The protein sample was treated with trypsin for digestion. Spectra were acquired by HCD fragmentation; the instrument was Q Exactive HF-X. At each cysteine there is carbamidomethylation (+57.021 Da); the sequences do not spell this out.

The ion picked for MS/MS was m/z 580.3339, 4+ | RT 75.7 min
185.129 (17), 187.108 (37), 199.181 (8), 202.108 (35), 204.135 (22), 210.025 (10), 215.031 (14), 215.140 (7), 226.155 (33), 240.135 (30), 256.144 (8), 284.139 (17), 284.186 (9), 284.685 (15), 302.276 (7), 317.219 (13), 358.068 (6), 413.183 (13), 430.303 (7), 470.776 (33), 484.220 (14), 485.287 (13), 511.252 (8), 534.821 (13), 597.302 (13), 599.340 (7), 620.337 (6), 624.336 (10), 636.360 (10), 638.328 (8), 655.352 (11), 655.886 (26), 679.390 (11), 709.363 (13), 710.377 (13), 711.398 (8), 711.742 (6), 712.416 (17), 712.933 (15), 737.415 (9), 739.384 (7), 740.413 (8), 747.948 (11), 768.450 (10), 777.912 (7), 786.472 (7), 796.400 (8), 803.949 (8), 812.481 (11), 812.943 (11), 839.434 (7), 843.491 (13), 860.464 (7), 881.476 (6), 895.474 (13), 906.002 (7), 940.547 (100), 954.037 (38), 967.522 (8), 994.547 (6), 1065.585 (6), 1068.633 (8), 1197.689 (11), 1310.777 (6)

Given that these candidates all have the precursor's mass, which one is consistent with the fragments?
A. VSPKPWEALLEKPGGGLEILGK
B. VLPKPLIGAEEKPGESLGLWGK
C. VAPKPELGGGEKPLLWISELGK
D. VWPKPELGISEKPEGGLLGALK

A (VSPKPWEALLEKPGGGLEILGK). Count of matched b and y ions: 22 for A, 2 for B, 3 for C and 2 for D.

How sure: almost certain
Explained peaks:
204.135  y2
317.219  y3
430.303  y4
786.472  y8
843.491  y9
940.547  y10
470.776  y10^2
1068.633  y11
534.821  y11^2
1197.689  y12
599.340  y12^2
1310.777  y13
655.886  y13^2
712.416  y14^2
747.948  y15^2
812.481  y16^2
954.037  y18^2
636.360  y18^3
711.398  y20^3
740.413  y21^3
187.108  b2
895.474  b8
768.450  y8-H2O
803.949  y16-NH3^2
185.129  internal AL
226.155  internal PK
256.144  internal PW-CO
284.139  internal PW
413.183  internal PWE
484.220  internal PWEA
511.252  internal PGGGLE
597.302  internal PWEAL
638.328  internal PKPWE
709.363  internal PKPWEA